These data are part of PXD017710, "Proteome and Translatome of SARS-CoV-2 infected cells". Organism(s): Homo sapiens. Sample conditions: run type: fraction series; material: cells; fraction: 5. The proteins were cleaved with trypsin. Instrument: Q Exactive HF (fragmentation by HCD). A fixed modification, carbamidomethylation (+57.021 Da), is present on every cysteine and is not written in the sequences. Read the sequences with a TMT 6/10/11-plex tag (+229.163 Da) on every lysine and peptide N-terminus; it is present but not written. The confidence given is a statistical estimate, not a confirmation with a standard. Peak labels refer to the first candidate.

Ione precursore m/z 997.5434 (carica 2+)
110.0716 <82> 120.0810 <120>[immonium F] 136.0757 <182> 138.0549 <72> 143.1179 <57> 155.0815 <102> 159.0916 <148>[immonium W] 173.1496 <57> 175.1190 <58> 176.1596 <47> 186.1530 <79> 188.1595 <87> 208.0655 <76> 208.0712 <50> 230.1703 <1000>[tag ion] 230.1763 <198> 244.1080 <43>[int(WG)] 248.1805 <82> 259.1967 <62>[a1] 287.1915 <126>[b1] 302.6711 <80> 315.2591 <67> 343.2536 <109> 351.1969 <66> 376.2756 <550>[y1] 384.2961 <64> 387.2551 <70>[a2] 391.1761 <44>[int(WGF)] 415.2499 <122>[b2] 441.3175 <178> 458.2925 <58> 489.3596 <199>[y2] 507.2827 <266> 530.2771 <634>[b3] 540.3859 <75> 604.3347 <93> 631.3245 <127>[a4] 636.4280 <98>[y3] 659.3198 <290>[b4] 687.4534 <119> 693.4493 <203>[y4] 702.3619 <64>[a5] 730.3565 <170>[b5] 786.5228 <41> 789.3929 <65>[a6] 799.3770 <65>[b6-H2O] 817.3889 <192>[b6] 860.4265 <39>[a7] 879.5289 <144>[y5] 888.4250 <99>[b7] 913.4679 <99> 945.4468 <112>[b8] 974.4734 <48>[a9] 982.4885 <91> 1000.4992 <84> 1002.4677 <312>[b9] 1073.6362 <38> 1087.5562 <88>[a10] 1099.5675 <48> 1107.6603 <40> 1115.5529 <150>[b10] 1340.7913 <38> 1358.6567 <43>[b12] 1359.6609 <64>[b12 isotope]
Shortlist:
#1 GQDEASAGGIWGFIK [0.99]
Modified residues: only the fixed ones
Share of listed intensity explained: 66%
Backbone bonds with an ion: 14 of 14
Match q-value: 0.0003